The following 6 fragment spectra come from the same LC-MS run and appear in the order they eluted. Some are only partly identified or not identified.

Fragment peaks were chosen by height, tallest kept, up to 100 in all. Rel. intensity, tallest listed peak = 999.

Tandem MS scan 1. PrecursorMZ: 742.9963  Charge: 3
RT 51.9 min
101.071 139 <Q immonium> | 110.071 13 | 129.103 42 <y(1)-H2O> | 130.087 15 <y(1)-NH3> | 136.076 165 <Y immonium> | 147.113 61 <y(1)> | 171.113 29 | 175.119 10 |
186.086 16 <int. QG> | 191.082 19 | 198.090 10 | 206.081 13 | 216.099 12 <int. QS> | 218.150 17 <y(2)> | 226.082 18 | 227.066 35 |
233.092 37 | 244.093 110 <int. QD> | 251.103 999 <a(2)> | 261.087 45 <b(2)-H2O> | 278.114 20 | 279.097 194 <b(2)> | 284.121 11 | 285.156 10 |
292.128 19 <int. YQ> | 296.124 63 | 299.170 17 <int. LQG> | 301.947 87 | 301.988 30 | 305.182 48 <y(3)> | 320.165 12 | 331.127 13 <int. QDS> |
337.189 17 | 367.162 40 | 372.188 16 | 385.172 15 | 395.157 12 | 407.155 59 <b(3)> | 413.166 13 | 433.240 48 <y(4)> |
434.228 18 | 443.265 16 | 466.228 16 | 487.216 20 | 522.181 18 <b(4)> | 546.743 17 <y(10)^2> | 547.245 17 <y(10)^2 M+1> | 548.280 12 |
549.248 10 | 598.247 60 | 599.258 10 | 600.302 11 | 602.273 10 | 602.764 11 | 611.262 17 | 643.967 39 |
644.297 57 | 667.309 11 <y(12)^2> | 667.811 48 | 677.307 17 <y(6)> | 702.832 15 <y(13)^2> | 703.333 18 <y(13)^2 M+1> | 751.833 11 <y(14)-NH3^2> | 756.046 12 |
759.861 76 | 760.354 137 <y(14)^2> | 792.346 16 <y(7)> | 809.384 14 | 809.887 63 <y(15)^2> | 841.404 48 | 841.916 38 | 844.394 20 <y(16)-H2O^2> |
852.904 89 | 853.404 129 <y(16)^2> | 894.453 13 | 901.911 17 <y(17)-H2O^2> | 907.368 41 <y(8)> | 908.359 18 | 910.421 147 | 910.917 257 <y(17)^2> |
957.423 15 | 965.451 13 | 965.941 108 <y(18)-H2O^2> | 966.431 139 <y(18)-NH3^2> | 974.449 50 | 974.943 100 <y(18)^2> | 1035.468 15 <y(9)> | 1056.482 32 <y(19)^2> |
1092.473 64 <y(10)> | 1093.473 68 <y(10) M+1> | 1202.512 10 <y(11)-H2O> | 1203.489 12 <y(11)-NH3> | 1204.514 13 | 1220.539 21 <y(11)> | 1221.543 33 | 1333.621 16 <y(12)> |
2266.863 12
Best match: DYQDSVN[Deamidated]ALQGKDDEDQSAK (50%) or DYQDSVNALQGKDDEDQSAK isolated at M+1 (35%) or DYQDSVNALQ[Deamidated]GKDDEDQSAK (10%)

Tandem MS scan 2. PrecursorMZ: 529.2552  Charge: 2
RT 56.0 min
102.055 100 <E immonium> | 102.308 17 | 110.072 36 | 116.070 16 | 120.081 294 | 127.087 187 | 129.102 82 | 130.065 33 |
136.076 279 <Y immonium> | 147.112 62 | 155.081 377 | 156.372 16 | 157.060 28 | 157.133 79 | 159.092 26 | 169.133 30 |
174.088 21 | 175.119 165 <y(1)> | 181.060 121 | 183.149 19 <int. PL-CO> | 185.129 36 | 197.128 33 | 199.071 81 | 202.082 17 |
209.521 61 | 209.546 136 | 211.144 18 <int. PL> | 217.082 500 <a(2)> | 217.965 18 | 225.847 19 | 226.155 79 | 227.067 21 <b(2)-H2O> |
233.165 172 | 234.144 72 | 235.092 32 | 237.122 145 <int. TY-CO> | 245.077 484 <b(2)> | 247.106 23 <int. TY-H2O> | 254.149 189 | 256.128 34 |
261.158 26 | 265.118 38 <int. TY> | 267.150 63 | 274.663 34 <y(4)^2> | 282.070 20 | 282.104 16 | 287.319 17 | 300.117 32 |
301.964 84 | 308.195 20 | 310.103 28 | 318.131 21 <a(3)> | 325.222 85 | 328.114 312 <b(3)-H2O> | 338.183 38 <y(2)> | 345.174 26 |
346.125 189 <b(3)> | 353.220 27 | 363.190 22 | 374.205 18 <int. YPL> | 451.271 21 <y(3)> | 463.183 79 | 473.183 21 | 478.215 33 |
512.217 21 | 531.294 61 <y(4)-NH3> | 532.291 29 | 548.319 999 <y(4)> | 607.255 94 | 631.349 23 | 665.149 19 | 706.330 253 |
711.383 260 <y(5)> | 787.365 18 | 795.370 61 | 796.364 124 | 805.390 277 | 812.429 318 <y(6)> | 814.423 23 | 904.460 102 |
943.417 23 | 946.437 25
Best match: DETYPLYR isolated at M+1 (99%)
Monoisotopic mass: 1055.4924 Da; Order not shown by the fragments: D1-E2

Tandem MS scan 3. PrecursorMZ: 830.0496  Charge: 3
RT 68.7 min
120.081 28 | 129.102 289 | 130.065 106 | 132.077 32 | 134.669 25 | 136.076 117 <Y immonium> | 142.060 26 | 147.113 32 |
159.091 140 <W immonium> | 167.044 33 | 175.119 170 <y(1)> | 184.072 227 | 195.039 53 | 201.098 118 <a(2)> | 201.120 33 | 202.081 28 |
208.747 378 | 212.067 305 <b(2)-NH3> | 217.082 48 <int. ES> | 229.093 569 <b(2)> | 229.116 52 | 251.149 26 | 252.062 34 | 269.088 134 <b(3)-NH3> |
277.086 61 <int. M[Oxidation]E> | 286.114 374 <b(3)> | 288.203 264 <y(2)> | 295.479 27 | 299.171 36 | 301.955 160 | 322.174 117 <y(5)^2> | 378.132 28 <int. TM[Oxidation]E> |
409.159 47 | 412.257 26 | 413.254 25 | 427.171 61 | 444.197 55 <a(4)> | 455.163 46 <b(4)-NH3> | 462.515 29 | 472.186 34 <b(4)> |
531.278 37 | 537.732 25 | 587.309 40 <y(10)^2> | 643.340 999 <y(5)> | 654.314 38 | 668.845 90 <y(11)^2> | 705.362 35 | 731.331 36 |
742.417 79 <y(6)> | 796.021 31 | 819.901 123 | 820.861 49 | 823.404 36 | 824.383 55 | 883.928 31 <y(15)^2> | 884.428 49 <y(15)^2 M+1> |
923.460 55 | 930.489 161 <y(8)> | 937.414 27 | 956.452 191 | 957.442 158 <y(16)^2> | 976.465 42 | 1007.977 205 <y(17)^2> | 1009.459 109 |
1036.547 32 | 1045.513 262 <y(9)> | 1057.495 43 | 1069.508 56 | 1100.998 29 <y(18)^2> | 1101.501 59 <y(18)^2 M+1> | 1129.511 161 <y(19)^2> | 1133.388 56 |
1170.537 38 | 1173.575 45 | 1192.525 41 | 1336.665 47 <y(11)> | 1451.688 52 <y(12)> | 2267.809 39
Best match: NNGWTM[Oxidation]ESVDYKDTSVPEEIR isolated at M+2 (99%)
Monoisotopic mass: 2485.1067 Da; Order not shown by the fragments: E7-V9, T14-S15, P17-E19

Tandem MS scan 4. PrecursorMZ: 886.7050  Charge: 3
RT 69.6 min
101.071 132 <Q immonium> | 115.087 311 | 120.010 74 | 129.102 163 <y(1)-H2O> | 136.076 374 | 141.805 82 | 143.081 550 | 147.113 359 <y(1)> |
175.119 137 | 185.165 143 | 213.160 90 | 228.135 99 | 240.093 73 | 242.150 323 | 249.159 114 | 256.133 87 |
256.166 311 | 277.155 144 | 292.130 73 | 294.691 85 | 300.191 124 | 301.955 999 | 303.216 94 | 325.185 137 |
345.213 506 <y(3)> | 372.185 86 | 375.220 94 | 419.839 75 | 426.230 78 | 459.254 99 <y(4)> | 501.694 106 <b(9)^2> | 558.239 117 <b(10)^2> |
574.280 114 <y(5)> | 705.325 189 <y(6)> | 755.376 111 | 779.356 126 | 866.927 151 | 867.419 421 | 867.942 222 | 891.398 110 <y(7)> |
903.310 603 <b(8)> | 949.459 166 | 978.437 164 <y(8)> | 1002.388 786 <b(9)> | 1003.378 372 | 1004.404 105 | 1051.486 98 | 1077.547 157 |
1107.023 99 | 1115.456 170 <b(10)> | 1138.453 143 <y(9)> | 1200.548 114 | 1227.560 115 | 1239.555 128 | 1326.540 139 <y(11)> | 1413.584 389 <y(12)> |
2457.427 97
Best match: HM[Oxidation]EASDSEVLQSSTC[Carbamidomethyl]SWMDNPTK isolated at M+2 (98%)
Monoisotopic mass: 2655.0887 Da; Order not shown by the fragments: H1-E8, S13-T14, P21-T22

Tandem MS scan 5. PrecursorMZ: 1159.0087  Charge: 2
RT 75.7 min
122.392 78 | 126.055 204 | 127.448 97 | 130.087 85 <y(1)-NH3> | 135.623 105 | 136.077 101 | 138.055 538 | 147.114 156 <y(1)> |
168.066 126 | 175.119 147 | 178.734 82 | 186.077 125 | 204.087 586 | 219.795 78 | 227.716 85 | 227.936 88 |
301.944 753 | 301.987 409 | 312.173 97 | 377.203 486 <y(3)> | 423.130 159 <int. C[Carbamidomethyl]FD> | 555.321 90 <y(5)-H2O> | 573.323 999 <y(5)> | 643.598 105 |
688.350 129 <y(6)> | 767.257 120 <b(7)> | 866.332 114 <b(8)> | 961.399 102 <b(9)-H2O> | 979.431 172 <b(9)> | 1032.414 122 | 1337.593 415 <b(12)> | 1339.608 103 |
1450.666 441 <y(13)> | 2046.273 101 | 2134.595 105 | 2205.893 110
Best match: GAEC[Carbamidomethyl]FDSVLTQEM[Oxidation]GSDPVTEK isolated at M+1 (90%)
Monoisotopic mass: 2314.9933 Da; Order not shown by the fragments: G1-S7, T10-E12, M13-S15, P17-V18, T19-E20

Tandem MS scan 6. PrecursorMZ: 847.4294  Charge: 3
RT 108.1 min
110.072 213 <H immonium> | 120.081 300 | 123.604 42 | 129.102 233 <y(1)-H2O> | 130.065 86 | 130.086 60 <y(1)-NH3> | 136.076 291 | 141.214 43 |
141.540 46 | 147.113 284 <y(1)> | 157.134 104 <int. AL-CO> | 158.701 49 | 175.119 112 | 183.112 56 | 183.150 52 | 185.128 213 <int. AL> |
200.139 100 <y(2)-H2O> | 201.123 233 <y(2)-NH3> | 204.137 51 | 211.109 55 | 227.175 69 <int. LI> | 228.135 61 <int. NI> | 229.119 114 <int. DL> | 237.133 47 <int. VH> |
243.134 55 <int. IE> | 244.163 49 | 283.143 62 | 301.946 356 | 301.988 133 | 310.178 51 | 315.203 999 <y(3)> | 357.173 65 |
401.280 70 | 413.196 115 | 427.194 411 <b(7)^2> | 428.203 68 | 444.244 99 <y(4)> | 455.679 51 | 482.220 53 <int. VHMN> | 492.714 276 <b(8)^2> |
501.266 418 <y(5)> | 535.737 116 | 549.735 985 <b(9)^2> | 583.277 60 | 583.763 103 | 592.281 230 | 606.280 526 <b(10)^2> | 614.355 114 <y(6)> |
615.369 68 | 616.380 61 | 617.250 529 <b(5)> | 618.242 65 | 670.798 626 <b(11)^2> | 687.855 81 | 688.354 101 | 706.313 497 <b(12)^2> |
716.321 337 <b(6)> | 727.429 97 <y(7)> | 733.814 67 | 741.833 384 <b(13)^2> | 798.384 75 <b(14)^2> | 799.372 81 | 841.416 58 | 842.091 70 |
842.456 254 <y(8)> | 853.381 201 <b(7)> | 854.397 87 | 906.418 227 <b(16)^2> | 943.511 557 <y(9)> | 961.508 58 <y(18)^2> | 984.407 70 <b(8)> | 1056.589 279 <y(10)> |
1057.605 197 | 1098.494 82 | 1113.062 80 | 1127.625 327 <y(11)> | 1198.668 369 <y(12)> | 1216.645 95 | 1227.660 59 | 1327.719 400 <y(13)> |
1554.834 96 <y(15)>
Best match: TDREDVHMNIEAALTDLIGEPAK isolated at M+2 (99%)
Monoisotopic mass: 2537.2432 Da; Order not shown by the fragments: T1-D5, P21-A22

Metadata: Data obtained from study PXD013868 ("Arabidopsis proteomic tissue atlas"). Material from Arabidopsis thaliana was analysed. Experimental condition: strain: Columbia-0; genotype: wild type. The protease here was trypsin. Precursors were fragmented using HCD; instrument: Q Exactive HF.